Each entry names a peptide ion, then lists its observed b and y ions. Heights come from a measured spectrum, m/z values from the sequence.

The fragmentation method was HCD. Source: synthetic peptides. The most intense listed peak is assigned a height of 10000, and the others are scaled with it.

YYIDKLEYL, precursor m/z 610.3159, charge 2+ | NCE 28
MZ 132.102 INT 2000 <y1>, MZ 295.165 INT 3101 <y2>,
MZ 327.134 INT 6099 <b2>, MZ 440.218 INT 400 <b3>,
MZ 447.253 INT 200 <y7^2>, MZ 463.237 INT 300 <b7^2>,
MZ 528.784 INT 100 <y8^2>, MZ 537.292 INT 200 <y4>,
MZ 544.769 INT 200 <b8^2>, MZ 555.245 INT 400 <b4>,
MZ 665.387 INT 1100 <y5>, MZ 683.340 INT 300 <b5>,
MZ 780.414 INT 4299 <y6>, MZ 796.424 INT 800 <b6>,
MZ 893.498 INT 10000 <y7>, MZ 925.467 INT 3899 <b7>,
MZ 1056.561 INT 2000 <y8>, MZ 1088.530 INT 1300 <b8>

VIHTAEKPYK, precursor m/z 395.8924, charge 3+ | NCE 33
MZ 147.113 INT 3999 <y1>, MZ 204.118 INT 1801 <y3^2>,
MZ 213.160 INT 700 <b2>, MZ 310.176 INT 3899 <y2>,
MZ 350.219 INT 1801 <b3>, MZ 368.205 INT 200 <y6^2>,
MZ 407.229 INT 10000 <y3>, MZ 418.729 INT 700 <y7^2>,
MZ 451.266 INT 500 <b4>, MZ 487.259 INT 5000 <y8^2>,
MZ 522.303 INT 400 <b5>, MZ 535.324 INT 1700 <y4>,
MZ 543.801 INT 700 <y9^2>, MZ 651.346 INT 400 <b6>,
MZ 664.366 INT 1000 <y5>, MZ 735.404 INT 1801 <y6>,
MZ 836.451 INT 3701 <y7>

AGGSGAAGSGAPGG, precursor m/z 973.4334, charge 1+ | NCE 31
MZ 273.119 INT 600 <b4>, MZ 301.151 INT 10000 <y4>,
MZ 330.141 INT 1100 <b5>, MZ 358.172 INT 9399 <y5>,
MZ 401.178 INT 2900 <b6>, MZ 445.204 INT 3301 <y6>,
MZ 472.215 INT 1300 <b7>, MZ 502.226 INT 7300 <y7>,
MZ 529.237 INT 800 <b8>, MZ 573.263 INT 5098 <y8>,
MZ 616.269 INT 1700 <b9>, MZ 644.300 INT 1100 <y9>,
MZ 673.290 INT 1700 <b10>, MZ 701.321 INT 1100 <y10>,
MZ 845.375 INT 1400 <y12>

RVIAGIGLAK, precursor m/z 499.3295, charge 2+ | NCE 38
MZ 147.113 INT 3601 <y1>, MZ 218.150 INT 3401 <y2>,
MZ 305.705 INT 200 <b6^2>, MZ 331.234 INT 400 <y3>,
MZ 334.216 INT 200 <b7^2>, MZ 369.261 INT 200 <b3>,
MZ 388.255 INT 600 <y4>, MZ 440.298 INT 300 <b4>,
MZ 497.319 INT 3501 <b5>, MZ 558.361 INT 100 <y6>,
MZ 610.404 INT 800 <b6>, MZ 629.398 INT 200 <y7>,
MZ 667.425 INT 10000 <b7>, MZ 742.482 INT 200 <y8>,
MZ 780.509 INT 3301 <b8>, MZ 851.546 INT 1400 <b9>

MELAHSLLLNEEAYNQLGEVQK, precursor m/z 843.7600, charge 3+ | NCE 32
MZ 147.113 INT 2534 <y1>, MZ 261.090 INT 2000 <b2>,
MZ 275.171 INT 3333 <y2>, MZ 374.240 INT 3467 <y3>,
MZ 448.239 INT 533 <b8^2>, MZ 503.282 INT 2000 <y4>,
MZ 504.781 INT 667 <b9^2>, MZ 560.304 INT 10000 <y5>,
MZ 561.802 INT 800 <b10^2>, MZ 582.270 INT 1733 <b5>,
MZ 626.324 INT 1866 <b11^2>, MZ 669.302 INT 2666 <b6>,
MZ 673.388 INT 5469 <y6>, MZ 690.845 INT 533 <b12^2>,
MZ 782.387 INT 3601 <b7>, MZ 801.446 INT 1866 <y7>,
MZ 895.471 INT 7998 <b8>, MZ 915.489 INT 5864 <y8>,
MZ 974.505 INT 533 <y17^2>, MZ 1008.555 INT 4934 <b9>,
MZ 1078.553 INT 4534 <y9>, MZ 1122.598 INT 2000 <b10>,
MZ 1149.590 INT 3201 <y10>, MZ 1251.640 INT 2000 <b11>,
MZ 1278.632 INT 1200 <y11>, MZ 1380.683 INT 1067 <b12>,
MZ 1451.720 INT 1600 <b13>

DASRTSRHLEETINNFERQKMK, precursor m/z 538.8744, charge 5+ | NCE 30
MZ 147.113 INT 1500 <y1>, MZ 187.071 INT 400 <b2>,
MZ 278.153 INT 600 <y2>, MZ 304.486 INT 100 <b8^3>,
MZ 385.195 INT 1801 <b10^3>, MZ 387.696 INT 400 <b7^2>,
MZ 398.873 INT 200 <y9^3>, MZ 410.229 INT 300 <y6^2>,
MZ 428.209 INT 1899 <b11^3>, MZ 436.568 INT 200 <y10^3>,
MZ 456.226 INT 3000 <b8^2>, MZ 461.892 INT 1801 <b12^3>,
MZ 483.763 INT 800 <y7^2>, MZ 512.768 INT 1500 <b9^2>,
MZ 513.265 INT 800 <y12^3>, MZ 540.785 INT 1700 <y8^2>,
MZ 577.289 INT 2600 <b10^2>, MZ 593.973 INT 200 <y14^3>,
MZ 597.806 INT 10000 <y9^2>, MZ 641.810 INT 4600 <b11^2>,
MZ 654.348 INT 2400 <y10^2>, MZ 692.334 INT 6001 <b12^2>,
MZ 704.872 INT 1400 <y11^2>, MZ 748.876 INT 700 <b13^2>,
MZ 769.393 INT 1200 <y12^2>, MZ 805.898 INT 400 <b14^2>,
MZ 806.420 INT 300 <y19^3>, MZ 862.919 INT 200 <b15^2>

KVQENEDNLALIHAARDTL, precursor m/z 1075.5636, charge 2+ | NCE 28
MZ 356.229 INT 1100 <b3>, MZ 485.272 INT 800 <b4>,
MZ 504.278 INT 1000 <y4>, MZ 575.315 INT 2100 <y5>,
MZ 599.315 INT 300 <b5>, MZ 646.352 INT 3701 <y6>,
MZ 728.357 INT 1000 <b6>, MZ 783.411 INT 10000 <y7>,
MZ 833.431 INT 300 <y15^2>, MZ 843.384 INT 3601 <b7>,
MZ 896.495 INT 3601 <y8>, MZ 901.979 INT 900 <b16^2>,
MZ 957.427 INT 500 <b8>, MZ 959.492 INT 4500 <b17^2>,
MZ 961.982 INT 4700 <y17^2>, MZ 1009.579 INT 2800 <y9>,
MZ 1010.016 INT 2100 <b18^2>, MZ 1011.516 INT 2800 <y18^2>,
MZ 1070.511 INT 1100 <b9>, MZ 1080.616 INT 3401 <y10>,
MZ 1141.548 INT 1200 <b10>, MZ 1193.700 INT 1000 <y11>,
MZ 1254.632 INT 1000 <b11>, MZ 1307.743 INT 2100 <y12>,
MZ 1367.717 INT 1100 <b12>, MZ 1422.770 INT 900 <y13>,
MZ 1665.855 INT 400 <y15>

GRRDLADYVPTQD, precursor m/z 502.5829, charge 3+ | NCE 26
MZ 134.045 INT 700 <y1>, MZ 243.133 INT 100 <b4^2>,
MZ 262.103 INT 700 <y2>, MZ 392.707 INT 1000 <b7^2>,
MZ 460.204 INT 400 <y4>, MZ 474.238 INT 1700 <b8^2>,
MZ 485.258 INT 100 <b4>, MZ 523.773 INT 10000 <b9^2>,
MZ 572.299 INT 400 <b10^2>, MZ 622.823 INT 3401 <b11^2>,
MZ 686.852 INT 1100 <b12^2>

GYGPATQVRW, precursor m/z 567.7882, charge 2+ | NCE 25
MZ 205.097 INT 500 <y1>, MZ 221.092 INT 1300 <b2>,
MZ 278.114 INT 1100 <b3>, MZ 361.198 INT 1000 <y2>,
MZ 429.235 INT 6201 <y7^2>, MZ 446.203 INT 500 <b5>,
MZ 457.746 INT 10000 <y8^2>, MZ 460.267 INT 1000 <y3>,
MZ 465.743 INT 200 <b9^2>, MZ 539.277 INT 500 <y9^2>,
MZ 547.251 INT 300 <b6>, MZ 588.325 INT 1600 <y4>,
MZ 689.373 INT 2800 <y5>, MZ 760.410 INT 1500 <y6>,
MZ 774.378 INT 200 <b8>, MZ 857.463 INT 1801 <y7>,
MZ 914.484 INT 3501 <y8>, MZ 930.479 INT 300 <b9>

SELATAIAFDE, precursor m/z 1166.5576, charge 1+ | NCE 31
MZ 217.082 INT 4231 <b2>, MZ 263.087 INT 1923 <y2>,
MZ 330.166 INT 6538 <b3>, MZ 401.203 INT 5576 <b4>,
MZ 410.156 INT 3269 <y3>, MZ 481.193 INT 1923 <y4>,
MZ 502.251 INT 3269 <b5>, MZ 573.288 INT 10000 <b6>,
MZ 686.372 INT 4231 <b7>

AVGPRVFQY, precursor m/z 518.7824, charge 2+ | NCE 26
MZ 171.113 INT 3701 <b2>, MZ 182.081 INT 5498 <y1>,
MZ 228.134 INT 700 <b3>, MZ 310.140 INT 800 <y2>,
MZ 364.216 INT 200 <b7^2>, MZ 405.219 INT 100 <y6^2>,
MZ 428.245 INT 1500 <b8^2>, MZ 433.730 INT 1000 <y7^2>,
MZ 457.208 INT 200 <y3>, MZ 481.288 INT 300 <b5>,
MZ 483.264 INT 500 <y8^2>, MZ 580.357 INT 800 <b6>,
MZ 727.425 INT 4199 <b7>, MZ 809.430 INT 1200 <y6>,
MZ 855.484 INT 5801 <b8>, MZ 866.452 INT 10000 <y7>,
MZ 965.520 INT 200 <y8>

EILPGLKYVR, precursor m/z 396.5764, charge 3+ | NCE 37
MZ 175.119 INT 2900 <y1>, MZ 243.134 INT 200 <b2>,
MZ 274.187 INT 1300 <y2>, MZ 283.176 INT 900 <y4^2>,
MZ 339.719 INT 400 <y5^2>, MZ 368.229 INT 2700 <y6^2>,
MZ 416.756 INT 7900 <y7^2>, MZ 437.251 INT 5698 <y3>,
MZ 473.298 INT 200 <y8^2>, MZ 565.346 INT 6099 <y4>,
MZ 678.430 INT 2700 <y5>, MZ 735.451 INT 10000 <y6>,
MZ 832.504 INT 1500 <y7>